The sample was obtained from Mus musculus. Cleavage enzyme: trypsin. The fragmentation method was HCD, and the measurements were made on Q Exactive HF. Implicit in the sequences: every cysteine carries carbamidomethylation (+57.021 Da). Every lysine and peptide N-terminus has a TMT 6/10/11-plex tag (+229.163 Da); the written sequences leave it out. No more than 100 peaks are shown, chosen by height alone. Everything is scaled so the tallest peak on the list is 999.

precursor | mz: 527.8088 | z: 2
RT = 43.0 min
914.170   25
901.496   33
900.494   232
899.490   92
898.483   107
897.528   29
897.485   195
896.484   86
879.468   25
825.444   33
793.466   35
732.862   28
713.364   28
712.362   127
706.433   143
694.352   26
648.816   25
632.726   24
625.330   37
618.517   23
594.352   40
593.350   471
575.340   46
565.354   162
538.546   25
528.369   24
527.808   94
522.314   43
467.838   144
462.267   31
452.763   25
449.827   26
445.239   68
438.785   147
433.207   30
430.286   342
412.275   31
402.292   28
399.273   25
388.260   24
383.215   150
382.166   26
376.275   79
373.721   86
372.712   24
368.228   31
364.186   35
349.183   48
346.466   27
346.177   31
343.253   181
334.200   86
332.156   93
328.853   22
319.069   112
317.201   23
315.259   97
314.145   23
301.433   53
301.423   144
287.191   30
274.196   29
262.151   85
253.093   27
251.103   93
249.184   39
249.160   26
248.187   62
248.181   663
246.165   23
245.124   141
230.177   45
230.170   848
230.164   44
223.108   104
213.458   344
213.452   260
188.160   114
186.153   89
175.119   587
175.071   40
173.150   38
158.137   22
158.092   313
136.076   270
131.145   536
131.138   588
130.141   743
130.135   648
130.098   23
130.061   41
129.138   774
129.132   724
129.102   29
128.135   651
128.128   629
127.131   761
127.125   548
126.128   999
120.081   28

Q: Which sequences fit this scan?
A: LSYLSSR
Conf.: 0.99

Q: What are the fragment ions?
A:
| m/z | ion |
|---|---|
| 126.128 | reporter |
| 230.170 | cleaved tag |
| 129.138 | reporter |
| 127.131 | reporter |
| 130.141 | reporter |
| 129.132 | reporter |
| 128.135 | reporter |
| 130.135 | reporter |
| 128.128 | reporter |
| 131.138 | reporter |
| 175.119 | y1 |
| 127.125 | reporter |
| 131.145 | reporter |
| 593.350 | b3 |
| 430.286 | b2 |
| 158.092 | y1-17 |
| 136.076 | Y immonium |
| 343.253 | b1 |
| 565.354 | a3 |
| 706.433 | b4 |
| 245.124 | y2-17 |
| 712.362 | y6 |
| 315.259 | a1 |
| 527.808 | precursor^2 |
| 332.156 | y3-17 |
| 262.151 | y2 |
| 445.239 | y4-17 |
| 349.183 | y3 |
| 575.340 | b3-18 |
| 594.352 | b3 13C |
| 625.330 | y5 |
| 364.186 | internal SYL |
| 793.466 | b5 |
| 346.177 | internal SYL-18 |
| 462.267 | y4 |
| 412.275 | b2-18 |
| 402.292 | a2 |
| 713.364 | y6 13C |
| 694.352 | y6-18 |

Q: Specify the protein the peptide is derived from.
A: Teneurin-1 (Tenm1, Q9WTS4), residues 1025 to 1031; number of other genes with the same peptide: 2.

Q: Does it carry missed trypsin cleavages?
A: No site was missed.

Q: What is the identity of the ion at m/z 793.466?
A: The identity of the m/z 793.466 peak is b5: the first 5 residues (LSYLS), charge 1+.